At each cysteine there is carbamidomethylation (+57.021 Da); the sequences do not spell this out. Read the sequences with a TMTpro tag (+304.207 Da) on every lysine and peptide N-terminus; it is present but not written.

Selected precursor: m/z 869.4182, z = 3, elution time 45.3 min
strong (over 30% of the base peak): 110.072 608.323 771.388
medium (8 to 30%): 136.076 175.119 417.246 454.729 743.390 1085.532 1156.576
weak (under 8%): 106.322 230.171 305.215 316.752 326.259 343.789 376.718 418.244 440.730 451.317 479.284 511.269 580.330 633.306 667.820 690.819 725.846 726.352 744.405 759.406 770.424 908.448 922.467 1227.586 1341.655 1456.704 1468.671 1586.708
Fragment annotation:
mz,ion
175.119,y1 +R
417.246,y3 +LE
759.406,y6 +LND
922.467,y7 +Y
1085.532,y8 +Y
1156.576,y9 +A
1341.655,y11 +NA
479.284,b2 +SS
608.323,b3 +E
771.388,b4 +Y
908.448,b5 +H
454.729,b5^2
511.269,b6^2 +L
633.306,b8^2 +ED
725.846,b10^2 +NA
580.330,a3
743.390,a4
110.072,imm(H)
136.076,imm(Y)
305.215,tag ion
726.352,b10^2+i
Match: SSEYHLEDNAAYYLNDLER
Conf.: 99%
PTMs: only the fixed ones; Calculated mass: 2605.2257 Da; Mass error: +2.7 ppm; Matched intensity: 83%; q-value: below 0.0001; Source protein: Guanine nucleotide-binding protein G(z) subunit alpha (Gnaz, O70443); Location: 144-162; Taxon: Mus musculus; Neutral mass: 2605.233 Da

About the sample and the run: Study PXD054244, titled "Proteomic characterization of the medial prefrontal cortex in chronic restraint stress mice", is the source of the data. Biological source: Mus musculus. Sample details: material: medial prefrontal cortex. The proteins underwent trypsin digestion. Recorded on Orbitrap Fusion Lumos.